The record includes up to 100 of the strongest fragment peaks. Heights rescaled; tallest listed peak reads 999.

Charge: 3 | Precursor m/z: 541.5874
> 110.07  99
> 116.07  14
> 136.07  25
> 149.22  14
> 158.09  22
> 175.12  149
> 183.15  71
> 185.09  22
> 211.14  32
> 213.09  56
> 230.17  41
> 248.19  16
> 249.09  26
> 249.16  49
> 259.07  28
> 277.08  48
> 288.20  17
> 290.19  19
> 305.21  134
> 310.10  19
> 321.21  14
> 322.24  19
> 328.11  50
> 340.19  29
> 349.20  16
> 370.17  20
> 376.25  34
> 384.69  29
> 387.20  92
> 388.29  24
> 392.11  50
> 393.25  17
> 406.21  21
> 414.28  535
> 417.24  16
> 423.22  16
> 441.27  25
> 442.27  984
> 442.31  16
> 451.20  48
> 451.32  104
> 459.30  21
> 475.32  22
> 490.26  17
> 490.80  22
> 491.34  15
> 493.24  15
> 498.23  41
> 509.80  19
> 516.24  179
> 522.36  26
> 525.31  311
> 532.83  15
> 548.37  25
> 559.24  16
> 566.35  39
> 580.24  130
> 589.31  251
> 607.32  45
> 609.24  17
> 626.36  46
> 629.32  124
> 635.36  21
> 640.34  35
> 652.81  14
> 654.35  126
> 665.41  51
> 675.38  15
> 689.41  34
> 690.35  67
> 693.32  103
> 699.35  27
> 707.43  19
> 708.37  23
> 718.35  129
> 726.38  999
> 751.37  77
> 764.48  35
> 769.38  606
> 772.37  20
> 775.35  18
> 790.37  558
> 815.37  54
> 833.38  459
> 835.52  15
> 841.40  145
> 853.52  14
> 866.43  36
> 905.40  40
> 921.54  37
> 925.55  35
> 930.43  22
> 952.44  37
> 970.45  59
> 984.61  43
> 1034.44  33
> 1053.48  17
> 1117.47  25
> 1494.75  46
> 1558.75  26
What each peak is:
175.12 y1 +R
451.20 y3 +M(+15.99)E
580.24 y4 +E
693.32 y5 +L
790.37 y6 +P
905.40 y7 +D
1034.44 y8 +E
442.27 b1 +(+304.21)-H
589.31 b2 +M(+15.99)
718.35 b3 +E
833.38 b4 +D
930.43 b5 +P
158.09 y1-17
387.20 y3-64
516.24 y4-64
629.32 y5-64
726.38 y6-64
772.37 y6-18
841.40 y7-64
970.45 y8-64
525.31 b2-64
654.35 b3-64
769.38 b4-64
815.37 b4-18
866.43 b5-64
414.28 a1
690.35 a3
183.15 internal PL-28
185.09 internal DP-28
211.14 internal PL
213.09 internal DP
249.09 internal M(+15.99)E-28
259.07 internal M(+15.99)E-18
277.08 internal M(+15.99)E
340.19 internal PLE
392.11 internal M(+15.99)ED
110.07 immonium H
305.21 intact tag
Sequence: (+304.21)-HM(+15.99)EDPLEM(+15.99)ER [0.99]
Mods: a TMTpro tag on the N-terminus, oxidation on M2 and oxidation on M8 | Molecular formula: C60[13C]7H108N16[15N]2O24S2 | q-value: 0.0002 | Protein: Cytoglobin (Cygb, Q9CX80) | Position in protein: 65-74 | Measured neutral mass: 1621.740 Da

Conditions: The specimen is from Mus musculus. Sample details: strain: C57BL/6J; genotype: wild type; mixed in run: ages 6, 15, 24 and 30 months. Proteins were digested with trypsin. Instrument used: Orbitrap Fusion Lumos.